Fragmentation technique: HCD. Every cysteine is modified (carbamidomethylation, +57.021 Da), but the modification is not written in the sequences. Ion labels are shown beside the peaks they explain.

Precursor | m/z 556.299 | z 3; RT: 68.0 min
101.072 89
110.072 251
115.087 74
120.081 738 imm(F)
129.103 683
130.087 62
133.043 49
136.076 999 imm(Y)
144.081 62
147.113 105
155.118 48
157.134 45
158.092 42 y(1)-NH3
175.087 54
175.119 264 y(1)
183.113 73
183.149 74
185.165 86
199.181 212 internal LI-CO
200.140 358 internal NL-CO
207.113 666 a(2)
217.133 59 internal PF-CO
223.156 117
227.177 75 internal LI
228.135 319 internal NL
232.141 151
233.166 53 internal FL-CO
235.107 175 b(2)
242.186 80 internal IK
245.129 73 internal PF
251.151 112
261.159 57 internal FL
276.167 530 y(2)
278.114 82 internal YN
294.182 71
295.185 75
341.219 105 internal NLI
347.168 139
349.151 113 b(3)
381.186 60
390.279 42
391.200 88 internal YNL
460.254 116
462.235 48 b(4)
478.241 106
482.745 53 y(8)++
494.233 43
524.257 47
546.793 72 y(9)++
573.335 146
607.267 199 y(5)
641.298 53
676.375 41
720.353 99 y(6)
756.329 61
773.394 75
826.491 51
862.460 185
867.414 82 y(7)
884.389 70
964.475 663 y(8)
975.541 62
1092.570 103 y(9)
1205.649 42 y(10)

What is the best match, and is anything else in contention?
{"AYNLIKPFLSEDTR": "99%"}

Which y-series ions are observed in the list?
y1, y2, y5, y6, y7, y8, y9 and y10.

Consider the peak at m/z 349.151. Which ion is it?
m/z 349.151 is labelled b(3), which refers to the first 3 residues (AYN), charge 1+.

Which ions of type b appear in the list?
b2, b3 and b4.

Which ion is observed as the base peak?
The ion at m/z 136.076 is imm(Y), corresponding to the immonium ion of tyrosine.